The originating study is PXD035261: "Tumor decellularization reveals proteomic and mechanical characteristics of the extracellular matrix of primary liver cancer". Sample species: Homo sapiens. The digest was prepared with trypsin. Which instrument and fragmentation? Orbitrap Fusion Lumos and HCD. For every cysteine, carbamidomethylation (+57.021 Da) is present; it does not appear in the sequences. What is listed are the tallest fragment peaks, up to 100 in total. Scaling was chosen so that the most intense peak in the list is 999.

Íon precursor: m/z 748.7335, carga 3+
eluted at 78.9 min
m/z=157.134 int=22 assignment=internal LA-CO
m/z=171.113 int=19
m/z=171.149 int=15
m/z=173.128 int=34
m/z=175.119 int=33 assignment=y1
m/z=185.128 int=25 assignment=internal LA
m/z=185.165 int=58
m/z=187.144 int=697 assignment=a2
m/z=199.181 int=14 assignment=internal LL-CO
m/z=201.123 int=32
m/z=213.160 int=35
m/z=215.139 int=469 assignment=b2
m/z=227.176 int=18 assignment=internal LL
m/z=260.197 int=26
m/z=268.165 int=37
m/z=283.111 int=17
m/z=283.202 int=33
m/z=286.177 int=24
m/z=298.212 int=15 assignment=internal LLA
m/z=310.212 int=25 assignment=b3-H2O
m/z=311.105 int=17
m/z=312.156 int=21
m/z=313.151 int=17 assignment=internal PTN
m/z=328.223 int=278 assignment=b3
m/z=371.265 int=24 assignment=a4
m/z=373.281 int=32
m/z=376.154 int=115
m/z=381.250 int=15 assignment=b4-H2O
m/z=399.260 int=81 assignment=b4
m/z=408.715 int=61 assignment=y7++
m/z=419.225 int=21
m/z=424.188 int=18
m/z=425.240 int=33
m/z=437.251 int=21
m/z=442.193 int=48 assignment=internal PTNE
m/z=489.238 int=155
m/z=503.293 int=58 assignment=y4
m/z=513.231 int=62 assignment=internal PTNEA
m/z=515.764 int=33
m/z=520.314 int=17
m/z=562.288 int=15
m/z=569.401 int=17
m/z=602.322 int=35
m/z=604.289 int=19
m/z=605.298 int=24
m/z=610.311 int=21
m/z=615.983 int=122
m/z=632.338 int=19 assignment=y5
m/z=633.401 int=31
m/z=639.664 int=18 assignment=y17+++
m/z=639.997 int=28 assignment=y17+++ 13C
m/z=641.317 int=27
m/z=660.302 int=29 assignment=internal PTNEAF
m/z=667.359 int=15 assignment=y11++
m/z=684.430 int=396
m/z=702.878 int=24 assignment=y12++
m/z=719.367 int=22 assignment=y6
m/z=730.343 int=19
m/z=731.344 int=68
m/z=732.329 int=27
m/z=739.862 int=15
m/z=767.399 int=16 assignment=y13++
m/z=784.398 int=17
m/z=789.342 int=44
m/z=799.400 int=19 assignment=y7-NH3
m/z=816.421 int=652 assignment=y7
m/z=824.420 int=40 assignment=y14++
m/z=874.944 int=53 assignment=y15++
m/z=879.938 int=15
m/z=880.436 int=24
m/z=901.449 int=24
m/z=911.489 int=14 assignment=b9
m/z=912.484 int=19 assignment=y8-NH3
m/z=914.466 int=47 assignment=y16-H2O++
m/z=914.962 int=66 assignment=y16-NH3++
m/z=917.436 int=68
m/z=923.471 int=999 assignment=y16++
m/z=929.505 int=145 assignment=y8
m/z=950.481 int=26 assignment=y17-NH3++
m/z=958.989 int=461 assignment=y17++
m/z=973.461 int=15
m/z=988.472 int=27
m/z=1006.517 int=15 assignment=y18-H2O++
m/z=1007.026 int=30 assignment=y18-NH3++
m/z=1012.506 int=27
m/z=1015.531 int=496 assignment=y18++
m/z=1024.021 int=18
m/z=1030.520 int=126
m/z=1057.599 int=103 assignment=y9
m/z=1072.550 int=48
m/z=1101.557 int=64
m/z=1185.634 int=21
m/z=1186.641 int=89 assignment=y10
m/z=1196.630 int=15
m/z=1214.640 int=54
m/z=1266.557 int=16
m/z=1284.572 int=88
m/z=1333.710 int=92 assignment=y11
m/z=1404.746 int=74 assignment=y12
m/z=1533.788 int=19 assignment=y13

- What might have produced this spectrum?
  - TLLAPTNEAFEKIPSETLNR	99%